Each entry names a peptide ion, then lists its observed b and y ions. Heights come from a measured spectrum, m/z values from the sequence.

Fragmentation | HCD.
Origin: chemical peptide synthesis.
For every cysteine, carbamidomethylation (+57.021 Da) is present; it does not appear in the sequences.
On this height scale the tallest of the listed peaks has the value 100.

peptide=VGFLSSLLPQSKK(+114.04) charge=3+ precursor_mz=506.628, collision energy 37
157.097 / 6 [b2]
261.156 / 22 [y1]
304.166 / 13 [b3]
351.201 / 44 [y5 2+]
389.251 / 21 [y2]
407.743 / 1 [y6 2+]
417.250 / 4 [b4]
476.283 / 40 [y3]
504.282 / 2 [b5]
591.314 / 4 [b6]
604.341 / 12 [y4]
701.394 / 100 [y5]
704.398 / 2 [b7]
814.478 / 7 [y6]
927.562 / 1 [y7]
1014.594 / 1 [y8]
1101.626 / 2 [y9]

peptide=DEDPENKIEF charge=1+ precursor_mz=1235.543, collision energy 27
360.104 / 6 [b3]
457.157 / 4 [b4]
536.308 / 19 [y4]
586.199 / 10 [b5]
650.351 / 22 [y5]
700.242 / 18 [b6]
779.393 / 3 [y6]
828.337 / 22 [b7]
876.446 / 99 [y7]
941.421 / 100 [b8]
991.473 / 8 [y8]
1070.464 / 54 [b9]
1120.516 / 8 [y9]

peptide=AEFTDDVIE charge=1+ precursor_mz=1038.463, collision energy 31
201.087 / 76 [b2]
261.145 / 24 [y2]
348.155 / 72 [b3]
449.203 / 40 [b4]
564.230 / 35 [b5]
679.257 / 100 [b6]
778.325 / 42 [b7]